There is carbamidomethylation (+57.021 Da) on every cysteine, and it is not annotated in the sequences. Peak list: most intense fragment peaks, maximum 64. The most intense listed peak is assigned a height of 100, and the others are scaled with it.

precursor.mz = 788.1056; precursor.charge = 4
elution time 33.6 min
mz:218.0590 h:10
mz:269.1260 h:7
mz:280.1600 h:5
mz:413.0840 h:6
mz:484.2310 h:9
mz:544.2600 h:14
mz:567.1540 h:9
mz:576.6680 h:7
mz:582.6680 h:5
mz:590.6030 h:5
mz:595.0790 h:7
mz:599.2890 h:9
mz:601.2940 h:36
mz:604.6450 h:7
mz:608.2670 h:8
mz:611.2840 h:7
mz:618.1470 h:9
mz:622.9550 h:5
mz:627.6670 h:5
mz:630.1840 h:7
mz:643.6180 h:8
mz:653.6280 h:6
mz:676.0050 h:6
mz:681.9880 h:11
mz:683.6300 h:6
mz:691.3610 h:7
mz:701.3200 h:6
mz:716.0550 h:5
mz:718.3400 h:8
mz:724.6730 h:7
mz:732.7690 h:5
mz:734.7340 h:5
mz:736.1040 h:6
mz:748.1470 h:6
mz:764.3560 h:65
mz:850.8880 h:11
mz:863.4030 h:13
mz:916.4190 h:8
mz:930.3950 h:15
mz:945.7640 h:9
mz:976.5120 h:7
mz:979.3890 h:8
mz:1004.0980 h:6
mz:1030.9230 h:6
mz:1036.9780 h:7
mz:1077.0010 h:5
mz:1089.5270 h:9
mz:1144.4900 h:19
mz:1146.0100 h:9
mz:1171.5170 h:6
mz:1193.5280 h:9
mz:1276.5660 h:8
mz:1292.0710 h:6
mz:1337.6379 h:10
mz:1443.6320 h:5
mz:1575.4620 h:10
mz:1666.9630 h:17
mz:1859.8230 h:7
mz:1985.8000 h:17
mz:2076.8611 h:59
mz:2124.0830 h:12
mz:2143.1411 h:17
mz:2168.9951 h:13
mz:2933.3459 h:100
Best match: GCPSLDADKDGVLDKDDDCPLVYGPADNK (prob. 0.90)
Molecular formula: C131H205N35O51S2; Calculated mass: 3148.3965 Da; Error: -1.0 ppm; Intensity explained: 28%; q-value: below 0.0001; Species: Flavobacterium johnsoniae; Neutral mass: 3148.393 Da; Order taken from the database: G1-C2, S4-V12, L13-D14, K15-C19, L21-V22, G24-K29
Ion assignments: 601.2940 y6, 764.3560 y7, 976.5120 y9, 945.7640 y26³⁺, 218.0590 b2, 608.2670 b12²⁺, 1443.6320 b14, 2076.8611 b19, 1193.5280 b22²⁺, 1036.9780 y19-H2O²⁺

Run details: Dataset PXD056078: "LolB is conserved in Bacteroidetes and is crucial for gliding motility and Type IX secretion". Biological source: Flavobacterium johnsoniae. Proteins were digested with trypsin. Mass spectrometer: timsTOF Pro.